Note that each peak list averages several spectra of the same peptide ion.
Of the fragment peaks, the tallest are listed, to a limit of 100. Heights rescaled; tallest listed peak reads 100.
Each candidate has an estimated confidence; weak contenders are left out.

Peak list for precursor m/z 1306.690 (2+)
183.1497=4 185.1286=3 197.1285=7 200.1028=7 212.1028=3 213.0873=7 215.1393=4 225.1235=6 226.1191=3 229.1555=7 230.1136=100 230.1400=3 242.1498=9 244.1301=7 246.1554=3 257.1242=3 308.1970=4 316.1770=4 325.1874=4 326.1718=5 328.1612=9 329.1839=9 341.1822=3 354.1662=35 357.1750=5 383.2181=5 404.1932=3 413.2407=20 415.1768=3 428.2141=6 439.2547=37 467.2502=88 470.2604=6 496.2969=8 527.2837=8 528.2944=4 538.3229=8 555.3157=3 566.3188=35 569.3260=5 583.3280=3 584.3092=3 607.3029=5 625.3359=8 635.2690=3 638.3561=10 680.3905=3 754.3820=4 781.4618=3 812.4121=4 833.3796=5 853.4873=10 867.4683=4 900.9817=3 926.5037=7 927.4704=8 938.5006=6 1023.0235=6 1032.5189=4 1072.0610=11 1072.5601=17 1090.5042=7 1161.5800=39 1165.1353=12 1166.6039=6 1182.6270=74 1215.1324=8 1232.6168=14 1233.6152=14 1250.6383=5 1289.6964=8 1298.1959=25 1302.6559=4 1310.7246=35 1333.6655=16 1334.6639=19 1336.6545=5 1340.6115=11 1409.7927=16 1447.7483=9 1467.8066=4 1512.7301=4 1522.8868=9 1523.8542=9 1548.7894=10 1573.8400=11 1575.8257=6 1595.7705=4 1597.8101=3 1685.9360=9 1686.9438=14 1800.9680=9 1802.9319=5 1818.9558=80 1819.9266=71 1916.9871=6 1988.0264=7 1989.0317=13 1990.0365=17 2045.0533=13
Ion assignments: 246.1554 (y2 +AR); 383.2181 (y3 +H); 496.2969 (y4 +L); 625.3359 (y5 +E); 754.3820 (y6 +E); 867.4683 (y7 +L); 938.5006 (y8 +A); 1182.6270 (y10 +PF); 1310.7246 (y11 +K); 1409.7927 (y12 +V); 1522.8868 (y13 +L); 1685.9360 (y14 +Y); 1800.9680 (y15 +D); 900.9817 (y15(2+)); 1072.0610 (y19(2+)); 185.1286 (b2 +IA); 242.1498 (b3 +G); 470.2604 (b5 +LD); 569.3260 (b6 +V); 812.4121 (b9 +GAD); 1090.5042 (b11 +DY); 1302.6559 (b13 +LV); 1988.0264 (b19); 1298.1959 (prec-NH3(2+)); 357.1750 (AGLD internal); 1072.5601 (y19(2+) isotope); 1686.9438 (y14 isotope); 1989.0317 (b19 isotope); 1990.0365 (b19 2nd isotope)
Putative peptide: IAGLDVGADDYLVKPFALEELHAR (confident)
Modifications: none
Calculated monoisotopic mass: 2611.3646 Da
Matched intensity: 27%
Source protein: Transcriptional regulatory protein BasR (basR, P30843)
Taxon: Escherichia coli
Order taken from the database: I1-A2, L4-D5, G7-D9, P15-F16, A23-R24

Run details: Species sampled: Escherichia coli. Which fragmentation method? HCD.